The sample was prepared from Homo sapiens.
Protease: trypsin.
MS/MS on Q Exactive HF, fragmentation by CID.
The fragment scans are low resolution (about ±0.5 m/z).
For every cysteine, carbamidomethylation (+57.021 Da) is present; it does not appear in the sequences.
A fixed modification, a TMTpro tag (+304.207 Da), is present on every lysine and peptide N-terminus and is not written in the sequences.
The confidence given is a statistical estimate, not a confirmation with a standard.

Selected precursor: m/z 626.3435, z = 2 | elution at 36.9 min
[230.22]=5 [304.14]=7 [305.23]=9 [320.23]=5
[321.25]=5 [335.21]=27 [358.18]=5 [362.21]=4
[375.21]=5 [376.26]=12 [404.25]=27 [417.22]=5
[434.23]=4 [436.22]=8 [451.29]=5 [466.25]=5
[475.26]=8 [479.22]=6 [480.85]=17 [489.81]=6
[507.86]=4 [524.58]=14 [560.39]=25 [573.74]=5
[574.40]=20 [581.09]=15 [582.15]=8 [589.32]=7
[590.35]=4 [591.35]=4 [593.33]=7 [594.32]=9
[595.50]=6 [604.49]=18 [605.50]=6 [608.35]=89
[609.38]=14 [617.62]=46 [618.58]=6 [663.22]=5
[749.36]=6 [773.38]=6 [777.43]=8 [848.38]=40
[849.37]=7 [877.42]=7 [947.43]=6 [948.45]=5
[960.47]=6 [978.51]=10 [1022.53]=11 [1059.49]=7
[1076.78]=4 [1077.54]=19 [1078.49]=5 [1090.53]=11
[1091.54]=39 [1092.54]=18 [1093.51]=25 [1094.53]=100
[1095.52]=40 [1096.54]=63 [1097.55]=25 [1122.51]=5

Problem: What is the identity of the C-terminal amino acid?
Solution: Arginine, i.e. R.

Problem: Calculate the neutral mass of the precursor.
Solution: A neutral mass of 1250.672 Da follows from (m/z − 1.00728) × 2.

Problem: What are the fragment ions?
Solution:
375.21	y3 +TVR
663.22	y5 +CQ
777.43	y6 +N
848.38	y7 +A
404.25	b1 +V
475.26	b2 +A
589.32	b3 +N
749.36	b4 +C
877.42	b5 +Q
978.51	b6 +T
1077.54	b7 +V
358.18	y3-NH3
960.47	b6-H2O
1059.49	b7-H2O
376.26	a1
617.62	parent-H2O++
849.37	y7 iso1
1078.49	b7 iso1

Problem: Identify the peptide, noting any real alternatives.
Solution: VANCQTVR, 99%

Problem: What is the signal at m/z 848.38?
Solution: m/z 848.38 is assigned as y7, that is, the last 7 residues (ANCQTVR), charge 1+.